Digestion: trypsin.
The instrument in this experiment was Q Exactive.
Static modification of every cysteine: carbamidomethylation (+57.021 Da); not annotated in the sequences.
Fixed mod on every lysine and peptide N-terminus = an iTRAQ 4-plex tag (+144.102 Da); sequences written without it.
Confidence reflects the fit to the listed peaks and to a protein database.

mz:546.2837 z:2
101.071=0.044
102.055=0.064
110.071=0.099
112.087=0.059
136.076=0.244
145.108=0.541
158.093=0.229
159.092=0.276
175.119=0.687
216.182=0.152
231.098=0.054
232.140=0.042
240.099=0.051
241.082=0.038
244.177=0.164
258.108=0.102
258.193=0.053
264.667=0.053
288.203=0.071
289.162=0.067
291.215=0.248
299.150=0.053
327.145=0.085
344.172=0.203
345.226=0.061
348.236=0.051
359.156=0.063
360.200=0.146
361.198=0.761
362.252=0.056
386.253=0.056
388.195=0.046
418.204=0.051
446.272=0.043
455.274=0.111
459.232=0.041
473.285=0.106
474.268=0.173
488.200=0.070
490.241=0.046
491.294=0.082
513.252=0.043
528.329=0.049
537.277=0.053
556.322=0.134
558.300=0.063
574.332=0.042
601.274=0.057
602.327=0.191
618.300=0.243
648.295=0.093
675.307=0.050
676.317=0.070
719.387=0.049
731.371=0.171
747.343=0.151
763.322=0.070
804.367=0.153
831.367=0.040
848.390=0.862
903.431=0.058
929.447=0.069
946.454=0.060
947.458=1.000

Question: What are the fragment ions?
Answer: {"y1+": 175.119, "y2+": 361.198, "y3+": 490.241, "y4+": 618.300, "y5+": 747.343, "y6+": 848.390, "b1+": 244.177, "b2+": 345.226, "b3+": 474.268, "b4+": 602.327, "b5+": 731.371, "y1-NH3+": 158.093, "y2-NH3+": 344.172, "y4-NH3+": 601.274, "y6-NH3+": 831.367, "a1+": 216.182, "a3+": 446.272, "a4+": 574.332, "precursor-H2O++": 537.277, "internal TE": 231.098, "internal EQ-H2O": 240.099, "internal EQ": 258.108, "internal TEQ": 359.156, "internal TEQE": 488.200, "immonium Q": 101.071, "immonium E": 102.055, "immonium R-NH3": 112.087, "immonium W": 159.092, "cleaved tag": 145.108}

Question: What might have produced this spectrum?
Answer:
1) VTEQEWR (confident)

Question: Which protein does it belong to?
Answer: Clathrin light chain B (Cltb, Q6IRU5), residues 123 to 129.